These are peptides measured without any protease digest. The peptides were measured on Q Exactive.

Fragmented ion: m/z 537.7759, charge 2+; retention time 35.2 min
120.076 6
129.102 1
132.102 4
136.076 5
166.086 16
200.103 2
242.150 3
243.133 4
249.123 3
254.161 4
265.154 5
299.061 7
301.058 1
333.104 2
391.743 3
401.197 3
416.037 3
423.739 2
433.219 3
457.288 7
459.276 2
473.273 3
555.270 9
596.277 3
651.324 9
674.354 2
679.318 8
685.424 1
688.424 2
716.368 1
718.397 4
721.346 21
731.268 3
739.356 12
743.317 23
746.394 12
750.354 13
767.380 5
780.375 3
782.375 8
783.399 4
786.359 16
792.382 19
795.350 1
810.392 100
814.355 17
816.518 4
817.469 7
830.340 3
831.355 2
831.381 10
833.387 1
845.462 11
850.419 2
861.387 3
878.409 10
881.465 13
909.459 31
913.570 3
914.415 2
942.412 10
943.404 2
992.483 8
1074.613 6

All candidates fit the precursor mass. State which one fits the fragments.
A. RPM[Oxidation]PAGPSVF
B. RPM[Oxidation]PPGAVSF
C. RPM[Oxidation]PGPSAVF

Choice C (RPM[Oxidation]PGPSAVF).

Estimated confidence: 99%
Assignments: y1 at 166.086, y2 at 265.154, y7 at 674.354, b2 at 254.161, b3 at 401.197, b5 at 555.270, b7 at 739.356, b8 at 810.392, b9 at 909.459, b7-H2O at 721.346, b8-CH4SO at 746.394, b8-H2O at 792.382, b9-CH4SO at 845.462, a9 at 881.465